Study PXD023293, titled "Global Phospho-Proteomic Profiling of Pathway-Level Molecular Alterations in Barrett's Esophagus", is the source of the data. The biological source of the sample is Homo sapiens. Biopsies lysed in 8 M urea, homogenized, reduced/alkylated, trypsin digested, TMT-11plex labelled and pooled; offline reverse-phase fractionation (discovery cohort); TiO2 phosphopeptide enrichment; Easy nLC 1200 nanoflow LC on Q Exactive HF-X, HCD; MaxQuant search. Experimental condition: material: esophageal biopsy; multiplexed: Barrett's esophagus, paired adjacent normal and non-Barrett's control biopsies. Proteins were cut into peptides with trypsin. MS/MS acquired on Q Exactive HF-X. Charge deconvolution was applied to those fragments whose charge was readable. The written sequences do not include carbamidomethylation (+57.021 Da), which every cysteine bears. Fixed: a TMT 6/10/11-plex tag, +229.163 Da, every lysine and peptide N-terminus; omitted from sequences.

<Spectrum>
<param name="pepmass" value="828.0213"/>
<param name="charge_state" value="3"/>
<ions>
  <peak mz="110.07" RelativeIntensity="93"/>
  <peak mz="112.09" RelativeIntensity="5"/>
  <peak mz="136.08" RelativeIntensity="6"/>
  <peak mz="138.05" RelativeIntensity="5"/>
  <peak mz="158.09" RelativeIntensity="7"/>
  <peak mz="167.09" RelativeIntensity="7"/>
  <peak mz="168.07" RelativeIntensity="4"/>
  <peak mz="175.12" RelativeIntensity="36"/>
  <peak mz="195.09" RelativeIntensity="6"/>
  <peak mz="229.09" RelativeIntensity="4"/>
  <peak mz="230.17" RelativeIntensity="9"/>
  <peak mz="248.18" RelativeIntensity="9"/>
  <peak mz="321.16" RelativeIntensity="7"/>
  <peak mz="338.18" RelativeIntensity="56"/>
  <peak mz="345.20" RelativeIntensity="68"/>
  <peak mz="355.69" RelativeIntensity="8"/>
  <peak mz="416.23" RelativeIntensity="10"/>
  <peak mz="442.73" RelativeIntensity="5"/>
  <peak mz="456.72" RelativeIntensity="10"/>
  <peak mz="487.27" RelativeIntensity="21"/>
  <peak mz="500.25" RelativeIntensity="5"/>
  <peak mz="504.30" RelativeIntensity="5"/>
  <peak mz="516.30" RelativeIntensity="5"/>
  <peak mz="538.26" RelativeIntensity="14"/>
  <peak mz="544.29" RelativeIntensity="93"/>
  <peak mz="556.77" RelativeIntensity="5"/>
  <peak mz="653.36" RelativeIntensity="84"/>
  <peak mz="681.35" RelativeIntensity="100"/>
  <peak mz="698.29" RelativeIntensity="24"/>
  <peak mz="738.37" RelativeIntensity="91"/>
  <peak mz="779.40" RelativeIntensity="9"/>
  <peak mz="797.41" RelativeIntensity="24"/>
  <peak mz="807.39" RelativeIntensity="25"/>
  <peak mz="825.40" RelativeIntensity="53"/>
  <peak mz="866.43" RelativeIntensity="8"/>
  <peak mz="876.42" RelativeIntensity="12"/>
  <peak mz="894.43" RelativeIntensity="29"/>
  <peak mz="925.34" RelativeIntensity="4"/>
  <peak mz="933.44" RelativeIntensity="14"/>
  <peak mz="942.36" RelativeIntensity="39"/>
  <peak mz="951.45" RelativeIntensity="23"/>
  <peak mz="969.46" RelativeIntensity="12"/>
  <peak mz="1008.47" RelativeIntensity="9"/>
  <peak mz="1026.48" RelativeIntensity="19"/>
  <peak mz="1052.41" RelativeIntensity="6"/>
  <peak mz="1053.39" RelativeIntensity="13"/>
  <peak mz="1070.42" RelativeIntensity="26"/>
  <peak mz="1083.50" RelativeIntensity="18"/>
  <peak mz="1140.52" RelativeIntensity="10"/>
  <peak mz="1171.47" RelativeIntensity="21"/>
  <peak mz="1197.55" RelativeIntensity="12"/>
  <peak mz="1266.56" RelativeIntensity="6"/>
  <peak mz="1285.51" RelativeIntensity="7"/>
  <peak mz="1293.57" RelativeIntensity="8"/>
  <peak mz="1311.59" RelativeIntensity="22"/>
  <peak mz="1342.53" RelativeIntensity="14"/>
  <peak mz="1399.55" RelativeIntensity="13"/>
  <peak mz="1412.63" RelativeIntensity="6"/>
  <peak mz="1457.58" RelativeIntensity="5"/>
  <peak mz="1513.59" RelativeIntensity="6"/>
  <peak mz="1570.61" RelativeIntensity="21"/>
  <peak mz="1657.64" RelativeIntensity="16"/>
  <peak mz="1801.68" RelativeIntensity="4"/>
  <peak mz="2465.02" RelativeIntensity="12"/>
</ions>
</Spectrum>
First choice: N[Deamidated]AAGHGSSGGGGGNTQDECAEYR, near certain
Backbone bonds with an ion: 20 of 22
Species: Homo sapiens
Stretches of unproven order: D17-E18, A20-E21
Annotated peaks: 681.35 b5+, 544.29 b4+, 110.07 immonium H, 738.37 b6+, 653.36 a5+, 345.20 b1+, 338.18 y2+, 825.40 b7+, 942.36 y7+, 175.12 y1+, 894.43 b8-H2O+, 1070.42 y8+, 807.39 b7-H2O+, 797.41 a7+, 698.29 y5+, 951.45 b9-H2O+, 1311.59 b14+, 1171.47 y9+, 1570.61 y15+, 487.27 b3+, 1026.48 b10+, 1083.50 b11+, 1657.64 y16+, 538.26 y4+, 1342.53 y11+, 1399.55 y12+, 1053.39 y8-NH3+, 969.46 b9+, 1197.55 b13+, 416.23 b2+, 1140.52 b12+, 456.72 b8++, 230.17 tag ion, 1008.47 b10-H2O+, 1293.57 b14-H2O+, 158.09 y1-NH3+, 167.09 int(GH-CO), 1285.51 y10+, 321.16 y2-NH3+, 1513.59 y14+, 136.08 immonium Y, 1052.41 y8-H2O+, 1412.63 b15+, 195.09 int(GH), 112.09 immonium R-NH3, 516.30 a4+, 925.34 y7-NH3+, 229.09 int(GGN)